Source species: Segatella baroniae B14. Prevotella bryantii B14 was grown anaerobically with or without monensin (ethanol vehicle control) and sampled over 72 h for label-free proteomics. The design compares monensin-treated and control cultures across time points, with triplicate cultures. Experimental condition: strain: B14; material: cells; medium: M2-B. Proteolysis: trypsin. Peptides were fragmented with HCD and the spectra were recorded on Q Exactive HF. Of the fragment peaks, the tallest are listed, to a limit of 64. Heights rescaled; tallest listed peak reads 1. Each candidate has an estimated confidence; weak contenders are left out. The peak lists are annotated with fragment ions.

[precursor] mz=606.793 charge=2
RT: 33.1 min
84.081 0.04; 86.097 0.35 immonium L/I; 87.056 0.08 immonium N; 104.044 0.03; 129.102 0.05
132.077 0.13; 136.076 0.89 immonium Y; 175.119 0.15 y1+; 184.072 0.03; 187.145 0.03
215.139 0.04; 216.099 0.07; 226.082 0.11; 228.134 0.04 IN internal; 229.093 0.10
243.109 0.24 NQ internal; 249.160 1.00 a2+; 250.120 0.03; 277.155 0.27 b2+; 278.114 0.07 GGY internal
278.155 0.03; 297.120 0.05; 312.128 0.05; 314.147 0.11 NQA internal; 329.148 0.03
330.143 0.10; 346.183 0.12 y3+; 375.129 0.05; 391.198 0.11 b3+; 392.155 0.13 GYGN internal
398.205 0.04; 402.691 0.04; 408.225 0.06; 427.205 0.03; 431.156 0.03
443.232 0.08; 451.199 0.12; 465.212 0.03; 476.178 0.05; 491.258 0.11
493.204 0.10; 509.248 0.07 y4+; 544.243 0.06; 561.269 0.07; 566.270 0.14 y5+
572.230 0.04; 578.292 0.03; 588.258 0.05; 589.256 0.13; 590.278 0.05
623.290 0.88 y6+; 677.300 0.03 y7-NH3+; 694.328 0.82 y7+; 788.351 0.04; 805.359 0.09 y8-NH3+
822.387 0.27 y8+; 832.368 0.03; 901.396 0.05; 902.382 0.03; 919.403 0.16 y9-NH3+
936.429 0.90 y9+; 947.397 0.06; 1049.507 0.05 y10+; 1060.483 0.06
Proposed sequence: YINQAGGYGNR
P(correct): 99%
Molecular formula: C52H77N17O17
Calculated monoisotopic mass: 1211.5683 Da
Cleavages seen: 9 of 10
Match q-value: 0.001
Protein: Putative polysaccharide biosynthesis protein (PBR_2420, D8DUM1)
Location: 676-686
Observed mass: 1211.571 Da